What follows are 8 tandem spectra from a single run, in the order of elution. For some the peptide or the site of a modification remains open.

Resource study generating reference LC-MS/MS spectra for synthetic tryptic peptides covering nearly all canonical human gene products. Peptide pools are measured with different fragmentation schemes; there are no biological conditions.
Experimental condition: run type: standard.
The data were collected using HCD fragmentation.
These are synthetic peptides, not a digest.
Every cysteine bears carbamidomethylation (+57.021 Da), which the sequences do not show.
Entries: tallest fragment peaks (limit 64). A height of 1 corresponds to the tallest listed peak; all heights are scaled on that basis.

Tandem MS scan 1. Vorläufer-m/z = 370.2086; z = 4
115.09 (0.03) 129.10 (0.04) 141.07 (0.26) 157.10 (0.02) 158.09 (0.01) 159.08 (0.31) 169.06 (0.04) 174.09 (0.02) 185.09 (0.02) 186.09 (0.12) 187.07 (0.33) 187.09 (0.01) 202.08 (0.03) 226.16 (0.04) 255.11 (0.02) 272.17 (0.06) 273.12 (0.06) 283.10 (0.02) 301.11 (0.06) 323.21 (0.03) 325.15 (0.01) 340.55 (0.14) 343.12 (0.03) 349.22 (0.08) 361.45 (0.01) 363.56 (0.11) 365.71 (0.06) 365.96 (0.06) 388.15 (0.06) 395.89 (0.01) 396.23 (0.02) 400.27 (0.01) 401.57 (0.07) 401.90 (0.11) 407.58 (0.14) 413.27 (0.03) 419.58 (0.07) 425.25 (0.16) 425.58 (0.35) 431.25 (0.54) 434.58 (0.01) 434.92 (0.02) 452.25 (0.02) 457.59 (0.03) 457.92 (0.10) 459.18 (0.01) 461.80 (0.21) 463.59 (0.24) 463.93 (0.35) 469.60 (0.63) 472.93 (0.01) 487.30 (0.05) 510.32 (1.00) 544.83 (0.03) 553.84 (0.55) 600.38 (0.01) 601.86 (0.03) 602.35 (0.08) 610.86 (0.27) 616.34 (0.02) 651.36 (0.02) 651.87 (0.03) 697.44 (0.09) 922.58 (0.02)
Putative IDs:
  ADANSPPKPLSKPR - almost certain, 99%
Elemental formula: C64H108N20O20
Annotation: 272.17 y(2); 400.27 y(3); 487.30 y(4); 600.38 y(5); 697.44 y(6); 349.22 y(6)(2+); 413.27 y(7)(2+); 922.58 y(8); 461.80 y(8)(2+); 510.32 y(9)(2+); 340.55 y(9)(3+); 553.84 y(10)(2+); 610.86 y(11)(2+); 407.58 y(11)(3+); 431.25 y(12)(3+); 469.60 y(13)(3+); 187.07 b(2); 459.18 b(5); 158.09 y(1)-NH3; 544.83 y(10)-H2O(2+); 601.86 y(11)-H2O(2+); 602.35 y(11)-NH3(2+); 169.06 b(2)-H2O; 159.08 a(2); 365.71 parent-H2O(4+); 365.96 parent-NH3(4+); 157.10 int(SP-CO); 174.09 int(NS-CO); 185.09 int(SP); 186.09 int(AN); 202.08 int(NS); 226.16 int(PK); 255.11 int(ANS-H2O); 273.12 int(ANS); 301.11 int(DAN); 323.21 int(PPK); 388.15 int(DANS); 187.09 int(AN) 13C

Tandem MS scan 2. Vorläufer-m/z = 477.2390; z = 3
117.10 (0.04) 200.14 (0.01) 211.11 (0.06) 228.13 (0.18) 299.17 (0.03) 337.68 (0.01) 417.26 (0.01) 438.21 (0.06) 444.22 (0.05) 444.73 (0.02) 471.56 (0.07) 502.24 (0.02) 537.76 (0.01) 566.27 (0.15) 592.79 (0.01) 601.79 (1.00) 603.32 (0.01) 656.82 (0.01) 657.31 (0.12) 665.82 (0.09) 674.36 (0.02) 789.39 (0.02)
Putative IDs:
  VQAGADVDAADNRK - almost certain, 99%
Elemental formula: C57H96N20O23
Annotation: 417.26 y(3); 603.32 y(5); 674.36 y(6); 337.68 y(6)(2+); 789.39 y(7); 444.73 y(8)(2+); 502.24 y(9)(2+); 537.76 y(10)(2+); 566.27 y(11)(2+); 601.79 y(12)(2+); 665.82 y(13)(2+); 444.22 y(13)(3+); 228.13 b(2); 299.17 b(3); 592.79 y(12)-H2O(2+); 656.82 y(13)-H2O(2+); 657.31 y(13)-NH3(2+); 211.11 b(2)-NH3; 200.14 a(2); 471.56 parent-NH3(3+)

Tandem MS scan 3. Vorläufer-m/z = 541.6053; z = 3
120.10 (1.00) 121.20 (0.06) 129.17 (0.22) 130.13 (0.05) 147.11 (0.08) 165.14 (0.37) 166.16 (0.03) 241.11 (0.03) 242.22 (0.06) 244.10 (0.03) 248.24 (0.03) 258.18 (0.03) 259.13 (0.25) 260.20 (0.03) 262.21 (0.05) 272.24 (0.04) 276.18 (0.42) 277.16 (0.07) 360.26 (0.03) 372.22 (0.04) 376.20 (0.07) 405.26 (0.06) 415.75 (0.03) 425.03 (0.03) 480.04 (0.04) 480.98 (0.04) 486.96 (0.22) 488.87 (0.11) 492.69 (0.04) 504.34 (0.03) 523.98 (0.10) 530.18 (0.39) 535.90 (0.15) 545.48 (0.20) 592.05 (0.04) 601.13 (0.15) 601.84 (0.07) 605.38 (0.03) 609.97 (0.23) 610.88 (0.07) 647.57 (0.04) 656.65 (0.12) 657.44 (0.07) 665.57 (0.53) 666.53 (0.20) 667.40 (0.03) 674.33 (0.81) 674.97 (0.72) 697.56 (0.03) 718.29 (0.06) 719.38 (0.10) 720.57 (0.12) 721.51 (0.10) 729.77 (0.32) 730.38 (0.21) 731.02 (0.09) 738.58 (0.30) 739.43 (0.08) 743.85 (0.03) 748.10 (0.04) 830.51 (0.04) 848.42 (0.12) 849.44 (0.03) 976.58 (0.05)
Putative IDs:
  FQEEIKENTKNDK - highly likely, 90%
Elemental formula: C69H111N19O26
Annotation: 719.38 y(6); 848.42 y(7); 674.33 y(11)(2+)

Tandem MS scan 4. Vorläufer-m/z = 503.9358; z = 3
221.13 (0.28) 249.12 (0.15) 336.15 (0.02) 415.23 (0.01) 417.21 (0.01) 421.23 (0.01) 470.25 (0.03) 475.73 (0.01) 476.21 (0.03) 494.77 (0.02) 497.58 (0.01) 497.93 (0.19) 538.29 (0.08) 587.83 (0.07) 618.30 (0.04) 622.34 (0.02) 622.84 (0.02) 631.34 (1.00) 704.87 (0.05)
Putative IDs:
  TFSVSAHLVQHQR - highly likely, 90%
Elemental formula: C66H104N22O19
Annotation: 494.77 y(8)(2+); 538.29 y(9)(2+); 587.83 y(10)(2+); 631.34 y(11)(2+); 421.23 y(11)(3+); 704.87 y(12)(2+); 470.25 y(12)(3+); 249.12 b(2); 336.15 b(3); 622.34 y(11)-H2O(2+); 417.21 b(4)-H2O; 221.13 a(2); 497.93 parent-H2O(3+); 622.84 y(11)-H2O(2+) 13C

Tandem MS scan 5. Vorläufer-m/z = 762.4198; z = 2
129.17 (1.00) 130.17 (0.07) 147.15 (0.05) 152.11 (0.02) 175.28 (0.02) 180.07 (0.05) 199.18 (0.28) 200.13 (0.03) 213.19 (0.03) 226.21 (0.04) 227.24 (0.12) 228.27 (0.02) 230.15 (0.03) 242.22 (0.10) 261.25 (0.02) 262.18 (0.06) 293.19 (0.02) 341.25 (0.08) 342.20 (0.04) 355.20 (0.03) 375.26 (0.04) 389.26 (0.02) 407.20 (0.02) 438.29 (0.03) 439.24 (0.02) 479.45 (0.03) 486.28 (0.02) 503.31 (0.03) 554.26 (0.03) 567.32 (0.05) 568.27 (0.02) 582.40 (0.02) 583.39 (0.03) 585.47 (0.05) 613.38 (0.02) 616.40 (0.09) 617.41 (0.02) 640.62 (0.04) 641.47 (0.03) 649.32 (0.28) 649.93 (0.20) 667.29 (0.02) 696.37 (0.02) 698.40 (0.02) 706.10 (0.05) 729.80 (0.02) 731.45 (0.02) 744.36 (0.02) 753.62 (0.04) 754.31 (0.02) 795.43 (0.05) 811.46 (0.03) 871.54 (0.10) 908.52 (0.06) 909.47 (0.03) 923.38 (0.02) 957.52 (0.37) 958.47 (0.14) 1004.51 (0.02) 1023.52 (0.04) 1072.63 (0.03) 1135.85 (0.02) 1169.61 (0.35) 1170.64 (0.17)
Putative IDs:
  IIKPDPEDLQLDK - about even, 60%
Annotation: 199.18 a(2)

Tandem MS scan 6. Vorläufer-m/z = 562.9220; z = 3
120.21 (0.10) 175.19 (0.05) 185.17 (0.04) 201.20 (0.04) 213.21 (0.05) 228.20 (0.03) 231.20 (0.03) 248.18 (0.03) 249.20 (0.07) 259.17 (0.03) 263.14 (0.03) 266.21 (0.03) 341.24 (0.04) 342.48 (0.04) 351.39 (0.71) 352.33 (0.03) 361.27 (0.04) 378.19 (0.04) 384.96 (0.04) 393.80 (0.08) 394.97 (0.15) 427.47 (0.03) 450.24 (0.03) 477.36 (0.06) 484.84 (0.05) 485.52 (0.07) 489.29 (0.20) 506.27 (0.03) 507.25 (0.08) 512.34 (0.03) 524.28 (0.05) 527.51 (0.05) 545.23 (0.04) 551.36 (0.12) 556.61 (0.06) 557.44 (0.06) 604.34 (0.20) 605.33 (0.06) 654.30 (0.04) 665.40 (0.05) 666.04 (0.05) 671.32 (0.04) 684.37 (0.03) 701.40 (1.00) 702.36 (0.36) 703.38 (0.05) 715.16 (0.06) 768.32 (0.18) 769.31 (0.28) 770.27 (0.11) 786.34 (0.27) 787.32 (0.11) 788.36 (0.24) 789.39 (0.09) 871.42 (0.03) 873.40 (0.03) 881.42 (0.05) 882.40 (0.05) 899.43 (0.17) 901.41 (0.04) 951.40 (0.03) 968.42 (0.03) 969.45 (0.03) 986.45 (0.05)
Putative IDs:
  QHEEFDLSPDQWR - about even, 60%
Annotation: 788.36 y(6); 968.42 b(8)-H2O

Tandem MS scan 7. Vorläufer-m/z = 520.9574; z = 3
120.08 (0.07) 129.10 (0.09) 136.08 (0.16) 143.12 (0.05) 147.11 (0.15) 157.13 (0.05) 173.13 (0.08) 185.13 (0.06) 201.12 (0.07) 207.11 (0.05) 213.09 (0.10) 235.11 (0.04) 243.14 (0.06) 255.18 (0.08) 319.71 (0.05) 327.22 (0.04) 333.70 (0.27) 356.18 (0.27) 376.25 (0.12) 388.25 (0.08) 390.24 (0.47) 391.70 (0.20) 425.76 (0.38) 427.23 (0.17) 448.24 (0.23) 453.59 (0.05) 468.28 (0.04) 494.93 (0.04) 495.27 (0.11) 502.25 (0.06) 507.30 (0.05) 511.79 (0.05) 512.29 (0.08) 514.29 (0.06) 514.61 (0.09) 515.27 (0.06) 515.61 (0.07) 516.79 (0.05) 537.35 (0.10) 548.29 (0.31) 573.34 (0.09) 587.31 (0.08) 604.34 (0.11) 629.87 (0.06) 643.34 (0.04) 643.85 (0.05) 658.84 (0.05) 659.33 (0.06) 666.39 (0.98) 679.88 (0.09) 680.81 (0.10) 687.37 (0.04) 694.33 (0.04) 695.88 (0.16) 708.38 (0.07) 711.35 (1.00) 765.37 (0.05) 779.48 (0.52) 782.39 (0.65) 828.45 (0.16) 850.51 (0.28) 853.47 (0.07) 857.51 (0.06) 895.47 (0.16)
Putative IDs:
  AVRPLELAYCLQK - almost certain, 99%
Elemental formula: C70H117N19O19S
Annotation: 147.11 y(1); 388.25 y(3); 548.29 y(4); 711.35 y(5); 356.18 y(5)(2+); 782.39 y(6); 391.70 y(6)(2+); 895.47 y(7); 448.24 y(7)(2+); 695.88 y(11)(2+); 327.22 b(3); 537.35 b(5); 666.39 b(6); 333.70 b(6)(2+); 779.48 b(7); 390.24 b(7)(2+); 850.51 b(8); 425.76 b(8)(2+); 507.30 b(9)(2+); 587.31 b(10)(2+); 643.85 b(11)(2+); 129.10 y(1)-H2O; 694.33 y(5)-NH3; 687.37 y(11)-NH3(2+); 143.12 a(2); 157.13 int(LA-CO); 185.13 int(LA); 207.11 int(AY-CO); 235.11 int(AY); 243.14 int(LE); 136.08 Imm-Y

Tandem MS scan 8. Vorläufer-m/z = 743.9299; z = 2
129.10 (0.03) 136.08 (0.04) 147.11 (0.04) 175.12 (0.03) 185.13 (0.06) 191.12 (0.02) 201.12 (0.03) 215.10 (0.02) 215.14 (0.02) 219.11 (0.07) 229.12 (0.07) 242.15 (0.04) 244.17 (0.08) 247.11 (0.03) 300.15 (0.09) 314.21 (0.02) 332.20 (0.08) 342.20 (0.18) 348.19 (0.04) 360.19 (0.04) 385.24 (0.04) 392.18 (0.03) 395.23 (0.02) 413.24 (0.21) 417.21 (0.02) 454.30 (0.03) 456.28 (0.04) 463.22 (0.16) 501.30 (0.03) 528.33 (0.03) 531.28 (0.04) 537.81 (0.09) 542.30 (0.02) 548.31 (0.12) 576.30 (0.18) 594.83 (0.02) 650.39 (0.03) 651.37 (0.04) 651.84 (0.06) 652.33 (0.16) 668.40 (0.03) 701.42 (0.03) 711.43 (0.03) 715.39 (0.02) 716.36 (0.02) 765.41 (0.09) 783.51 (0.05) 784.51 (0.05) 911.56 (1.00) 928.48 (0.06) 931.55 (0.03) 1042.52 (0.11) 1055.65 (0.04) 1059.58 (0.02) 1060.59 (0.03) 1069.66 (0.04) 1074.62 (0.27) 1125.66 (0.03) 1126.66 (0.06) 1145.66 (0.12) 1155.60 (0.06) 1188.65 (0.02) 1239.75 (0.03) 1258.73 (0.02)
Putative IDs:
  LDLAYPLTVGSIPK - almost certain, 99%
Elemental formula: C70H115N15O20
Annotation: 147.11 y(1); 244.17 y(2); 501.30 y(5); 701.42 y(7); 911.56 y(9); 456.28 y(9)(2+); 1074.62 y(10); 537.81 y(10)(2+); 1145.66 y(11); 1258.73 y(12); 229.12 b(2); 342.20 b(3); 413.24 b(4); 576.30 b(5); 129.10 y(1)-H2O; 395.23 b(4)-H2O; 201.12 a(2); 314.21 a(3); 385.24 a(4); 548.31 a(5); 185.13 int(LA); 215.14 int(LT); 300.15 int(DLA); 348.19 int(LAY); 463.22 int(DLAY); 136.08 Imm-Y